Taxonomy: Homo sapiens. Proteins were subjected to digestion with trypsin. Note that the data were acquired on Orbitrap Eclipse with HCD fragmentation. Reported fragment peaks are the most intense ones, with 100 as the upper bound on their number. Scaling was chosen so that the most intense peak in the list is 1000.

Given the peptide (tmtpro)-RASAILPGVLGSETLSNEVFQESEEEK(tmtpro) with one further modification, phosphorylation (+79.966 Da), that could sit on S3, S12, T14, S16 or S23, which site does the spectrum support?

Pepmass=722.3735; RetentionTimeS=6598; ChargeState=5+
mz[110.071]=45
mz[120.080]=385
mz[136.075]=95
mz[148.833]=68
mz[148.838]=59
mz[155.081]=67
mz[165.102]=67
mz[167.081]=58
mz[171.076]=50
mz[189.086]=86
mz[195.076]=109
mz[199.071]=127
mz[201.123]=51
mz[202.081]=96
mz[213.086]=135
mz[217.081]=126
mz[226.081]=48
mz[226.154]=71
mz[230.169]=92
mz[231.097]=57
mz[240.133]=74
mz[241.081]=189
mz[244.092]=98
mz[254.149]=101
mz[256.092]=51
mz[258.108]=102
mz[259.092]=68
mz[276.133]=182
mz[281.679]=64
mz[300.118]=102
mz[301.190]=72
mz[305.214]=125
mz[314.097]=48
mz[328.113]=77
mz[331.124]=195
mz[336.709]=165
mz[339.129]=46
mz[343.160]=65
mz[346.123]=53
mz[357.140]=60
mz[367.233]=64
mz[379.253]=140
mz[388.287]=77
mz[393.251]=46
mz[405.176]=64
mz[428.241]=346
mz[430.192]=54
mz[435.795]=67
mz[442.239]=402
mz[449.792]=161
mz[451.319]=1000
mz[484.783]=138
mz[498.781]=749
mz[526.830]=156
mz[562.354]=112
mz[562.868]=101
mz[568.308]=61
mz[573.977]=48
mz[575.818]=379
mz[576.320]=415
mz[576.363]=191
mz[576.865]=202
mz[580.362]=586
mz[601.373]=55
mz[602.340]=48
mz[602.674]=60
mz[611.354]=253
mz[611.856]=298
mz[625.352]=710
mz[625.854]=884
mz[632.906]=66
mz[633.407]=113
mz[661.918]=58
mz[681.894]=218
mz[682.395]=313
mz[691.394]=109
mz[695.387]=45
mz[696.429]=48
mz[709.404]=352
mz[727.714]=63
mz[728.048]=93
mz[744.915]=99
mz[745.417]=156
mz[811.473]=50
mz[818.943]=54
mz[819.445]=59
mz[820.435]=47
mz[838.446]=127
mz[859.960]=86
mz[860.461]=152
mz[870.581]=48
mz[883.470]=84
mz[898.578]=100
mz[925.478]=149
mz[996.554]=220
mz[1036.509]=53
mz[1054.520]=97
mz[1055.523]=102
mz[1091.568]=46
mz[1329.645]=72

The evidence from b5^2 at 442.239, b6^2 at 498.781 and b9^2 at 625.352 fits S3 and not S12. S3 accounts for b5^2 at 442.239, b6^2 at 498.781 and b9^2 at 625.352, which T14 cannot do. The ion evidence from b5^2 at 442.239, b6^2 at 498.781 and b9^2 at 625.352 matches a modified S3 and not a modification on S16. The modification is assigned to S3: (tmtpro)-RAS(ph)AILPGVLGSETLSNEVFQESEEEK(tmtpro).

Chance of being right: 0.99
Peak identities: 120.080 F immonium | 155.081 PG internal | 189.086 SE-28 internal | 199.071 SE-18 internal | 201.123 LS internal | 202.081 SN internal | 213.086 ET-18 internal | 217.081 SE internal | 226.081 NE-18 internal | 231.097 ET internal | 241.081 EE-18 internal | 244.092 NE internal | 254.149 PGV internal | 258.108 QE internal | 259.092 EE internal | 276.133 FQ internal | 281.679 y2-18^2 | 301.190 b3-98^2 | 305.214 intact tag | 328.113 ESE-18 internal | 331.124 SNE internal | 336.709 b4-98^2 | 343.160 NEV internal | 346.123 ESE internal | 367.233 LPGV internal | 393.251 b5-98^2 | 405.176 FQE internal | 430.192 SNEV internal | 442.239 b5^2 | 449.792 b6-98^2 | 451.319 y1 | 498.781 b6^2 | 526.830 b8-98^2 | 562.354 y2-18 | 575.818 b8^2 | 576.320 b8^2 M+1 | 576.363 b9-98^2 | 576.865 b9-98^2 M+1 | 580.362 y2 | 601.373 b3-98 | 625.352 b9^2 | 625.854 b9^2 M+1 | 632.906 b10-98^2 | 681.894 b10^2 | 682.395 b10^2 M+1 | 691.394 y3-18 | 709.404 y3 | 744.915 b12-18^2 | 745.417 b12-18^2 M+1 | 820.435 y4-18 | 838.446 y4 | 859.960 b14-18^2 | 860.461 b14-18^2 M+1 | 883.470 b5 | 898.578 b6-98 | 925.478 y5 | 996.554 b6 | 1036.509 y6-18 | 1054.520 y6 | 1055.523 y6 M+1 | 1329.645 y8